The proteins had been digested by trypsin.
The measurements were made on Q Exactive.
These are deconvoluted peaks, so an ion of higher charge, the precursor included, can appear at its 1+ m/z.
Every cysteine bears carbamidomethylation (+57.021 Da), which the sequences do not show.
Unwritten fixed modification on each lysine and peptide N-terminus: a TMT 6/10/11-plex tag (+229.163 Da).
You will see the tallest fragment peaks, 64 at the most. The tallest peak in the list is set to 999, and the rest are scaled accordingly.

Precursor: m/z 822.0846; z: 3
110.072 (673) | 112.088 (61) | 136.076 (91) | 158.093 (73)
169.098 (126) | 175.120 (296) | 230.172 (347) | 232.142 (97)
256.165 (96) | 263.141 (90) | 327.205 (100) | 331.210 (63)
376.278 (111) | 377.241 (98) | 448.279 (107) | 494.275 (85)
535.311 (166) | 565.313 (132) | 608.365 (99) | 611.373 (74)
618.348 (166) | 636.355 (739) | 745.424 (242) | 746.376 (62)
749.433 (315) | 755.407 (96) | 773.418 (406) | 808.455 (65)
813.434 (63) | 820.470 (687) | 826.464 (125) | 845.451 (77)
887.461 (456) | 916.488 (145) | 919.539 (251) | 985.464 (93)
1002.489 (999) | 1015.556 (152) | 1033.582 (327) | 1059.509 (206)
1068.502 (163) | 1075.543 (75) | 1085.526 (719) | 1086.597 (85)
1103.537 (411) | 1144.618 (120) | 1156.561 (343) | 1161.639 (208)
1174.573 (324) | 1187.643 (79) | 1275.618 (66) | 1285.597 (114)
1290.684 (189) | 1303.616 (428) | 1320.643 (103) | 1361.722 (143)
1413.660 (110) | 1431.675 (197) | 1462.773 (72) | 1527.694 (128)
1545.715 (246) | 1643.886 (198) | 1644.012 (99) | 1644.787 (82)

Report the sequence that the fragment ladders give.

Precursor neutral mass is 2463.232 Da (m/z 822.0846, charge state 3+).

Take water plus a proton (19.018) as the start and read the y series from the C-terminus:
y1 175.120: +156.102 = R
y2 232.142: +57.022 = G
y3 331.210: +99.068 = V
y4 494.275: +163.065 = Y
y5 565.313: +71.038 = A
y7 749.433: +184.120 = a gap that may be A + L/I (this step gives no order)
y8 820.470: +71.037 = A
y9 919.539: +99.069 = V
y10 1033.582: +114.043 = N
y11 1161.639: +128.057 = Q
y12 1290.684: +129.045 = E
y13 1361.722: +71.038 = A
y14 1462.773: +101.051 = T
From the last y ion to the whole peptide (MH+): 1001.47 = a gap, left open

Starting from a proton (1.007), the b series reads from the N-terminus:
b1 377.241: +376.234 = F with the terminal +229.16
b2 448.279: +71.038 = A
b3 535.311: +87.032 = S
b4 636.355: +101.044 = T
b5 773.418: +137.063 = H
b6 887.461: +114.043 = N
b7 1002.489: +115.028 = D
b8 1103.537: +101.048 = T
b9 1174.573: +71.036 = A
b10 1303.616: +129.043 = E
b11 1431.675: +128.059 = Q
b12 1545.715: +114.040 = N
b13 1644.787: +99.072 = V

Result: FASTHNDTAEQNVA[gap 184.120]AYVGR, incomplete where a mass is shown.

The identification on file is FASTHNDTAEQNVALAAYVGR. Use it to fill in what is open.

LA weighs 184.121, for the gap of 184.120.
Total: 2463.235 Da calculated, 2463.232 Da from the precursor.

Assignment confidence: confident
Identified fragments:
110.072	immonium H
112.088	immonium R-NH3
136.076	immonium Y
158.093	y1-NH3
175.120	y1
230.172	cleaved tag
232.142	y2
256.165	int ALA
263.141	int YV
327.205	int ALAA
331.210	y3
377.241	b1
448.279	b2
494.275	y4
535.311	b3
565.313	y5
608.365	a4
618.348	b4-H2O
636.355	b4
745.424	a5
749.433	y7
755.407	b5-H2O
773.418	b5
820.470	y8
887.461	b6
919.539	y9
985.464	b7-NH3
1002.489	b7
1033.582	y10
1075.543	a8
1085.526	b8-H2O
1103.537	b8
1144.618	y11-NH3
1156.561	b9-H2O
1161.639	y11
1174.573	b9
1275.618	a10
1285.597	b10-H2O
1290.684	y12
1303.616	b10
1361.722	y13
1413.660	b11-H2O
1431.675	b11
1462.773	y14
1545.715	b12
1644.787	b13